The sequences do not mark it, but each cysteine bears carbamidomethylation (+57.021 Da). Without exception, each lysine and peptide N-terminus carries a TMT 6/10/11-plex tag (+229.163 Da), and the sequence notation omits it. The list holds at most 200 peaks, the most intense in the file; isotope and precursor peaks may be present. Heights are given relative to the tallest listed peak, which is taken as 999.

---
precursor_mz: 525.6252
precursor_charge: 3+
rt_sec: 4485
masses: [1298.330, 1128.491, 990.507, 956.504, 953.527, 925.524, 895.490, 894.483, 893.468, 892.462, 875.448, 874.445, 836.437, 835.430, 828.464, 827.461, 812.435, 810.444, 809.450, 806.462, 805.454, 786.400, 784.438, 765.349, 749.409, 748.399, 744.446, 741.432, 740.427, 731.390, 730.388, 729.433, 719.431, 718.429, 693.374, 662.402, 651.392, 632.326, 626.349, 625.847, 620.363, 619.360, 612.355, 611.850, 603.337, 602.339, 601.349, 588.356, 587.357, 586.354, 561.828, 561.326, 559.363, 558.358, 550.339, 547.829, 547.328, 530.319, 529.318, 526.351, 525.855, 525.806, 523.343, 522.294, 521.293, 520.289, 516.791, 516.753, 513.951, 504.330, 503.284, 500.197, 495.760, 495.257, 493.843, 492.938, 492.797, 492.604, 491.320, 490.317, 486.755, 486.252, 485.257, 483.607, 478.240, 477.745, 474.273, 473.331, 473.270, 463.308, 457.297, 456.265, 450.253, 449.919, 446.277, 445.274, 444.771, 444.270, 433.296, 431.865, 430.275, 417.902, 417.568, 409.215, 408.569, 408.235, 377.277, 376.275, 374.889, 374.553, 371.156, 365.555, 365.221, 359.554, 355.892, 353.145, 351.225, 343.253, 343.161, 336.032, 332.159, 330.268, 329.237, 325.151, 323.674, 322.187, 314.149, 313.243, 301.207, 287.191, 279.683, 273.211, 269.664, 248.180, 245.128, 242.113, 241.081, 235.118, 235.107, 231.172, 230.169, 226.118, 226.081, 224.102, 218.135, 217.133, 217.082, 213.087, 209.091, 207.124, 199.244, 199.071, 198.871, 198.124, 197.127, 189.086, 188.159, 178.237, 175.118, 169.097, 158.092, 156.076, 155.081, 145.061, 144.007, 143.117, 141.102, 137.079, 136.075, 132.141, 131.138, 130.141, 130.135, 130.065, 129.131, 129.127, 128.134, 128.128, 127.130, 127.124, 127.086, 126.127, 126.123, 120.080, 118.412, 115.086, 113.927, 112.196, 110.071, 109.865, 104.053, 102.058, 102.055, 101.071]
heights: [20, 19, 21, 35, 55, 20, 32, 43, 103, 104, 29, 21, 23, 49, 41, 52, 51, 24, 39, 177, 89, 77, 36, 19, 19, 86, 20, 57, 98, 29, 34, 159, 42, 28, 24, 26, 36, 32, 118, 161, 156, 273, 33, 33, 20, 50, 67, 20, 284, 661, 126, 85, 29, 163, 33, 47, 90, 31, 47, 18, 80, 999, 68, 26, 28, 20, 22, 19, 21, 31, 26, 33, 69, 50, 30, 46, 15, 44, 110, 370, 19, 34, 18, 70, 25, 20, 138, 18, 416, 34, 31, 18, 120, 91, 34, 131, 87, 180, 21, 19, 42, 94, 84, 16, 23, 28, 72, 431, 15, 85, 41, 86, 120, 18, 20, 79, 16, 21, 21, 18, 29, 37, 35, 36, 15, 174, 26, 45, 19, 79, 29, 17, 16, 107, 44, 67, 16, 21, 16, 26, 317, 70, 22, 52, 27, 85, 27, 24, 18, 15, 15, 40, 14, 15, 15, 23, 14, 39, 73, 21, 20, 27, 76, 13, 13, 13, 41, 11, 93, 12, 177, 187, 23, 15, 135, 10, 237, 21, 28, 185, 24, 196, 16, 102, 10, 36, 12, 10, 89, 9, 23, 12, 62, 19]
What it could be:
* GWIPGSEENK [very strong, 99%]
Chemical formula: C65[13C]8H113N15[15N]2O21
Monoisotopic mass: 1573.8506 Da
Bonds covered: 9 of 9
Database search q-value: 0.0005
Protein match: C2 domain-containing protein (MYOF, A0ABI7XJ63)
Neutral mass: 1573.854 Da
Order not shown by the fragments: none
Annotation: 102.055 is imm E; 126.123 is reporter; 126.127 is reporter; 127.124 is reporter; 127.130 is reporter; 128.128 is reporter; 128.134 is reporter; 129.127 is reporter; 129.131 is reporter; 130.135 is reporter; 130.141 is reporter; 131.138 is reporter; 132.141 is reporter isotope; 224.102 is int PGS-H2O; 230.169 is cleaved tag; 231.172 is cleaved tag isotope; 242.113 is int PGS; 287.191 is b1; 371.156 is int PGSE; 376.275 is y1; 377.277 is y1 isotope; 409.215 is y5-H2O++; 473.270 is b2; 474.273 is b2 isotope; 486.252 is y7-H2O++; 486.755 is y7-H2O++ isotope; 490.317 is y2; 491.320 is y2 isotope; 495.257 is y7++; 500.197 is int PGSEE; 558.358 is a3; 559.363 is a3 isotope; 586.354 is b3; 587.357 is b3 isotope; 588.356 is b3 2nd isotope; 601.349 is y3-H2O; 602.339 is y3-NH3; 603.337 is y3-NH3 isotope; 619.360 is y3; 620.363 is y3 isotope; 730.388 is y4-H2O; 731.390 is y4-H2O isotope; 740.427 is b5; 741.432 is b5 isotope; 748.399 is y4; 749.409 is y4 isotope; 809.450 is b6-H2O; 827.461 is b6; 828.464 is b6 isotope; 835.430 is y5; 836.437 is y5 isotope; 874.445 is y6-H2O; 892.462 is y6; 893.468 is y6 isotope; 956.504 is b7

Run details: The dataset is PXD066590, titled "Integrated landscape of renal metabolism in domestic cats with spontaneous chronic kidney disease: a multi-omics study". The material is from Felis catus. Recorded for this sample: material: kidney cortex. The proteins were cleaved with trypsin. Spectra were acquired on Orbitrap Fusion Lumos.